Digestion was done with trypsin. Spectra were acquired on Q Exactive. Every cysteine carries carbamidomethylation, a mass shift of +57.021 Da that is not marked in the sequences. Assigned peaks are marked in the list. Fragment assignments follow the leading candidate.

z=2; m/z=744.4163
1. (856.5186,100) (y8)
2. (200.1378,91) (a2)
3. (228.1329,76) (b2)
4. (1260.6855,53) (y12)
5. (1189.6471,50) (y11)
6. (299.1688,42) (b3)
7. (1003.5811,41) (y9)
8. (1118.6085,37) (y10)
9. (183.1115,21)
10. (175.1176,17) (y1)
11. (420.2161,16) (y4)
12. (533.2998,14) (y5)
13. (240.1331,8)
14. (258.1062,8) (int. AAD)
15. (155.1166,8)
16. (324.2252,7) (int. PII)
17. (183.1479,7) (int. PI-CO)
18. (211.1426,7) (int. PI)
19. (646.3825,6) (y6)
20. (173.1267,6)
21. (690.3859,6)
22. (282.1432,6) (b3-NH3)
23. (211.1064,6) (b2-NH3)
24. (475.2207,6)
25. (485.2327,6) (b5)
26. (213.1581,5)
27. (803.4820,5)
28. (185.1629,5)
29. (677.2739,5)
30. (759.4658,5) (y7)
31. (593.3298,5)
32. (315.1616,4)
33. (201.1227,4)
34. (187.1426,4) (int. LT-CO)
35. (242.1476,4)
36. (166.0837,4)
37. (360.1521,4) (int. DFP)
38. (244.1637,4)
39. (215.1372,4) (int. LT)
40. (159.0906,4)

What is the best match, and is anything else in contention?
NIAADFPIILTSGR
How sure: 99%

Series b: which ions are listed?
b2, b3 and b5.

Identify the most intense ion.
It is y8 at m/z 856.5186: the last 8 residues (PIILTSGR), charge 1+.

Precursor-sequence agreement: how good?
The deviation from the calculated m/z of 744.4145 is +2.5 ppm.

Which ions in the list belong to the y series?
y1, y4, y5, y6, y7, y8, y9, y10, y11 and y12.